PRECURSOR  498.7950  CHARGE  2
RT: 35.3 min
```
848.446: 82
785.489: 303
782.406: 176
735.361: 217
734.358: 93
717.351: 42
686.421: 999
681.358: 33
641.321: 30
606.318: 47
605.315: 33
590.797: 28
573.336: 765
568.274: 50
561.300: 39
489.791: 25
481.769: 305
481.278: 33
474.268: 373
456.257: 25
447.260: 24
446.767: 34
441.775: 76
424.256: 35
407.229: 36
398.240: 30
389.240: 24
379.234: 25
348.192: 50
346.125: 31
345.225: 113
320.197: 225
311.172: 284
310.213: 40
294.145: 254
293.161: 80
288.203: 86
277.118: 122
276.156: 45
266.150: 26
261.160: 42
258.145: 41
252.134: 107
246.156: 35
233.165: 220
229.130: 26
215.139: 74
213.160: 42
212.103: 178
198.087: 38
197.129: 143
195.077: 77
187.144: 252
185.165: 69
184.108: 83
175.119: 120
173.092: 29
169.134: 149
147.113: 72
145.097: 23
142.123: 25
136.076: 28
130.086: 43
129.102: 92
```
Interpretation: NPVIVEVAR
Conf.: secure, 99%
Mods: none; Formula: C44H77N13O13; Mass error: -0.9 ppm; Share of listed intensity explained: 59%; Cleavages seen: 8 of 8; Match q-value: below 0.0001; Precursor neutral mass: 995.575 Da
Ion assignments:
```
848.446: 82 (unknown)
785.489: 303 (y7)
782.406: 176 (unknown)
735.361: 217 (unknown)
734.358: 93 (unknown)
717.351: 42 (unknown)
686.421: 999 (y6)
681.358: 33 (unknown)
641.321: 30 (unknown)
606.318: 47 (unknown)
605.315: 33 (unknown)
590.797: 28 (unknown)
573.336: 765 (y5)
568.274: 50 (unknown)
561.300: 39 (unknown)
489.791: 25 (prec-H2O^2)
481.769: 305 (unknown)
481.278: 33 (unknown)
474.268: 373 (y4)
456.257: 25 (y4-H2O)
447.260: 24 (unknown)
446.767: 34 (unknown)
441.775: 76 (y8^2)
424.256: 35 (b4)
407.229: 36 (b4-NH3)
398.240: 30 (unknown)
389.240: 24 (unknown)
379.234: 25 (unknown)
348.192: 50 (unknown)
346.125: 31 (unknown)
345.225: 113 (y3)
320.197: 225 (unknown)
311.172: 284 (b3)
310.213: 40 (internal PVI)
294.145: 254 (b3-NH3)
293.161: 80 (b3-H2O)
288.203: 86 (unknown)
277.118: 122 (unknown)
276.156: 45 (unknown)
266.150: 26 (unknown)
261.160: 42 (unknown)
258.145: 41 (unknown)
252.134: 107 (unknown)
246.156: 35 (y2)
233.165: 220 (unknown)
229.130: 26 (y2-NH3)
215.139: 74 (unknown)
213.160: 42 (internal VI)
212.103: 178 (b2)
198.087: 38 (unknown)
197.129: 143 (internal PV)
195.077: 77 (b2-NH3)
187.144: 252 (unknown)
185.165: 69 (internal VI-CO)
184.108: 83 (a2)
175.119: 120 (y1)
173.092: 29 (unknown)
169.134: 149 (internal PV-CO)
147.113: 72 (unknown)
145.097: 23 (unknown)
142.123: 25 (unknown)
136.076: 28 (unknown)
130.086: 43 (unknown)
129.102: 92 (unknown)
```

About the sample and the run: Species in the dataset: Sulfurospirillum multivorans and Sulfurospirillum cavolei NBRC 109482. Experimental condition: material: cells; extract: crude extract, short SDS gel cleanup. Peptides were generated by digestion with trypsin. The fragmentation method was HCD, and the measurements were made on Orbitrap Fusion.